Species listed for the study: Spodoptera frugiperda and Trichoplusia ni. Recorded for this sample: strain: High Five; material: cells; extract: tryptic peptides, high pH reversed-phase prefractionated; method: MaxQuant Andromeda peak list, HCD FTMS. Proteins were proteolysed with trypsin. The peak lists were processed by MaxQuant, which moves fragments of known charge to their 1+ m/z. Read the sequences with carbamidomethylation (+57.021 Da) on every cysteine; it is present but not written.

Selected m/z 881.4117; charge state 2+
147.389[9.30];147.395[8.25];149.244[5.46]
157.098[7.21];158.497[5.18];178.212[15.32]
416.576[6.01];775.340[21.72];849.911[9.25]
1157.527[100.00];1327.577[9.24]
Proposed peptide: GVTISM[+15.9949]PGVEPQDMER [low, 60%]
Precursor neutral mass: 1760.809 Da
Fragment matches: b2 = 157.098, y6 = 775.340, y10 = 1157.527